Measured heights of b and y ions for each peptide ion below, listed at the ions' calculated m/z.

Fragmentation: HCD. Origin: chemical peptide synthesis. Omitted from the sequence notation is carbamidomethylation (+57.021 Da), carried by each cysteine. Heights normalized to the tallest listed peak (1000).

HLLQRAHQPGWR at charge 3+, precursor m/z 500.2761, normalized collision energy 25
1. 175.12:40 [y1]
2. 251.15:300 [b2]
3. 258.14:20 [y4++]
4. 324.70:10 [b5++]
5. 364.23:20 [b3]
6. 428.75:30 [b7++]
7. 492.78:190 [b8++]
8. 504.27:20 [y8++]
9. 515.27:130 [y4]
10. 568.30:100 [y9++]
11. 624.84:1000 [y10++]
12. 643.33:10 [y5]
13. 662.85:10 [b11++]
14. 681.38:520 [y11++]
15. 851.43:10 [y7]

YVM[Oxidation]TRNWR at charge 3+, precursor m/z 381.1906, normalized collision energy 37
1. 175.12:1000 [y1]
2. 263.14:50 [b2]
3. 316.17:350 [y4++]
4. 361.20:225 [y2]
5. 366.70:625 [y5++]
6. 391.19:100 [b6++]
7. 440.22:200 [y6++]
8. 475.24:525 [y3]
9. 489.75:175 [y7++]
10. 781.37:75 [b6]
11. 879.43:200 [y6]

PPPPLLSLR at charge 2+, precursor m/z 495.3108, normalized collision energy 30
1. 175.12:30 [y1]
2. 195.11:160 [b2]
3. 349.73:200 [y6++]
4. 375.24:20 [y3]
5. 398.26:1000 [y7++]
6. 446.78:940 [y8++]
7. 488.32:40 [y4]
8. 601.40:30 [y5]
9. 698.46:340 [y6]
10. 702.42:10 [b7]
11. 795.51:700 [y7]
12. 892.56:190 [y8]

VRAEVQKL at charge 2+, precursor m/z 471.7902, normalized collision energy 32
1. 132.10:50 [y1]
2. 228.63:10 [b4++]
3. 256.18:40 [b2]
4. 260.20:260 [y2]
5. 278.17:20 [b5++]
6. 327.21:20 [b3]
7. 342.20:20 [b6++]
8. 388.26:10 [y3]
9. 406.24:10 [b7++]
10. 456.26:540 [b4]
11. 555.32:720 [b5]
12. 683.38:1000 [b6]
13. 687.40:10 [y6]
14. 811.48:90 [b7]

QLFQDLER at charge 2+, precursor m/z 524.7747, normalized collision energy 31
1. 175.12:210 [y1]
2. 242.15:120 [b2]
3. 304.16:110 [y2]
4. 330.67:30 [y5++]
5. 389.22:70 [b3]
6. 404.20:100 [y6++]
7. 417.25:330 [y3]
8. 532.27:600 [y4]
9. 660.33:540 [y5]
10. 807.40:1000 [y6]
11. 920.48:90 [y7]

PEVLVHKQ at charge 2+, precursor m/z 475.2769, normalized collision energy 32
1. 147.08:1000 [y1]
2. 227.10:680 [b2]
3. 275.17:310 [y2]
4. 326.17:200 [b3]
5. 412.23:390 [y3]
6. 511.30:160 [y4]
7. 723.45:240 [y6]
8. 852.49:210 [y7]

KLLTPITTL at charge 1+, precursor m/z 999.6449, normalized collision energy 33
1. 334.20:200 [y3]
2. 355.27:110 [b3]
3. 456.32:620 [b4]
4. 544.33:1000 [y5]
5. 645.38:210 [y6]
6. 666.45:260 [b6]
7. 767.50:220 [b7]
8. 868.55:250 [b8]

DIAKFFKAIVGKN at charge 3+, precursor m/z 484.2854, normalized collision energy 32
1. 133.06:536 [y1]
2. 229.12:678 [b2]
3. 261.16:321 [y2]
4. 300.16:143 [b3]
5. 318.18:643 [y3]
6. 417.25:1000 [y4]
7. 461.26:214 [b8++]
8. 512.30:214 [y9++]
9. 530.33:429 [y5]
10. 575.32:179 [b5]
11. 576.35:214 [y10++]
12. 601.37:321 [y6]
13. 611.87:536 [y11++]
14. 722.39:250 [b6]
15. 1023.60:214 [y9]

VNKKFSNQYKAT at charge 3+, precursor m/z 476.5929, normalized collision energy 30
1. 120.07:845 [y1]
2. 191.10:324 [y2]
3. 214.12:352 [b2]
4. 309.19:56 [b5++]
5. 319.20:352 [y3]
6. 342.21:56 [b3]
7. 352.71:42 [b6++]
8. 409.73:56 [b7++]
9. 473.76:99 [b8++]
10. 482.26:366 [y4]
11. 543.78:282 [y9++]
12. 555.29:155 [b9++]
13. 607.83:972 [y10++]
14. 610.32:183 [y5]
15. 617.38:85 [b5]
16. 619.34:268 [b10++]
17. 654.86:268 [b11++]
18. 664.85:1000 [y11++]
19. 724.36:99 [y6]
20. 811.39:141 [y7]
21. 818.45:70 [b7]
22. 958.46:155 [y8]
23. 1086.56:141 [y9]
24. 1109.57:70 [b9]

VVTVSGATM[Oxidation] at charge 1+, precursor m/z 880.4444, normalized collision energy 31
1. 166.05:610 [y1]
2. 199.14:260 [b2]
3. 267.10:1000 [y2]
4. 300.19:540 [b3]
5. 338.14:200 [y3]
6. 395.16:280 [y4]
7. 399.26:180 [b4]
8. 482.19:640 [y5]
9. 486.29:130 [b5]
10. 581.26:120 [y6]
11. 682.31:140 [y7]